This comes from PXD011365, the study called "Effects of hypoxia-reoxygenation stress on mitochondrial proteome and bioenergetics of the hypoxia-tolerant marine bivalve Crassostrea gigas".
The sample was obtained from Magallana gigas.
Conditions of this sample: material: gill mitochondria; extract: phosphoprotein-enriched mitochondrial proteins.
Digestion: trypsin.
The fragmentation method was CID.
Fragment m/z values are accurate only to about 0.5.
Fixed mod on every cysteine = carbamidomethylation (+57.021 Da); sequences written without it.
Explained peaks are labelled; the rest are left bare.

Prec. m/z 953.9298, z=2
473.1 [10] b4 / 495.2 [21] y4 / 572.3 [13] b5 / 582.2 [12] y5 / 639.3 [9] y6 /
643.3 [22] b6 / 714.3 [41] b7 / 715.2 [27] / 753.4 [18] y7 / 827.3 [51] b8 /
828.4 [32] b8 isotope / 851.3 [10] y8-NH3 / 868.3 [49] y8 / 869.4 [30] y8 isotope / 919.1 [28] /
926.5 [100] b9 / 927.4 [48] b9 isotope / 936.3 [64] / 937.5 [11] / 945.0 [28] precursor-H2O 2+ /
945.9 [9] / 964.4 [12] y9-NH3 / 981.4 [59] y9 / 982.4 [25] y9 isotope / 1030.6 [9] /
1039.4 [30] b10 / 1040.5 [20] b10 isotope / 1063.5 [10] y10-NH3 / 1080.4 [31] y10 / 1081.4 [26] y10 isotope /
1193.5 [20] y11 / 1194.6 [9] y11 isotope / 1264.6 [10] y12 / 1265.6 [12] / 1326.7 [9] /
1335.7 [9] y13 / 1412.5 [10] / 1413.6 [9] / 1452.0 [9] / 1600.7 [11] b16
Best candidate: [+42.0106]-GEEDVAALVIDNGSGMCK (prob. 0.99)
Mods: acetylation on the N-terminus; Molecular formula: C77H127N21O31S2; Theoretical neutral mass: 1905.8448 Da; Mass error: +0.1 ppm; Share of listed intensity explained: 80%; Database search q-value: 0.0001; Neutral mass: 1905.845 Da; Order taken from the database: G1-D4, G15-M16, C17-K18